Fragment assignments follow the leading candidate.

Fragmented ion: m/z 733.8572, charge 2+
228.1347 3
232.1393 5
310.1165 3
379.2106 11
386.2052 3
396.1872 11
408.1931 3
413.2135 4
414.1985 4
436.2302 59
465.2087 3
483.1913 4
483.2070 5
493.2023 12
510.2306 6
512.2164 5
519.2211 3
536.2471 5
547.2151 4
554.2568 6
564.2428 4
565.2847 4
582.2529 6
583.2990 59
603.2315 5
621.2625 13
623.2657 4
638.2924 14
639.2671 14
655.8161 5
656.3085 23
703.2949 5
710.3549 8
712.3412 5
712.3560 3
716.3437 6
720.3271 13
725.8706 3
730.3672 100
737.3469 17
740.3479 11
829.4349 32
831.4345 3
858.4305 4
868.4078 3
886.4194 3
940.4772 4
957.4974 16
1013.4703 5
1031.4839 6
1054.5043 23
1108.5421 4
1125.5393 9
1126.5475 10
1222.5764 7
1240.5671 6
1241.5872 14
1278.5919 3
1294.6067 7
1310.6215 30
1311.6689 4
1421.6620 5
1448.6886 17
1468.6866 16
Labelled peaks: 232.1393 = y2 | 379.2106 = y3 | 436.2302 = y4 | 583.2990 = y5 | 730.3672 = y6 | 829.4349 = y7 | 957.4974 = y8 | 1310.6215 = y12 | 655.8161 = y12^2 | 228.1347 = b3 | 396.1872 = b5 | 510.2306 = b6 | 638.2924 = b7 | 737.3469 = b8 | 1031.4839 = b10 | 940.4772 = y8-NH3 | 1054.5043 = y9-NH3 | 1125.5393 = y10-NH3 | 1222.5764 = y11-NH3 | 493.2023 = b6-NH3 | 621.2625 = b7-NH3 | 720.3271 = b8-NH3 | 1013.4703 = b10-H2O | 413.2135 = ANQV internal | 1126.5475 = y10-NH3 M+1
Call: GVAD[Dehydrated]ANQVFFGFGR
Certainty: fairly confident
PTMs: dehydration on D4
Theoretical neutral mass: 1465.7102 Da
Cleavages seen: 10 of 13
Protein match: TonB-dependent Receptor Plug Domain (SAMN05444388_10978, A0A1M5S0F2)
Protein positions: 919-932
Stretches of unproven order: G1-V2, D4-A5, G13-R14

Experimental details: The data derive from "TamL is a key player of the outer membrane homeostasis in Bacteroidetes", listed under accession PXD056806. Taxonomy: Flavobacterium johnsoniae. Sample details: medium: CYE medium. The digest was prepared with trypsin. Instrument of acquisition: timsTOF Pro.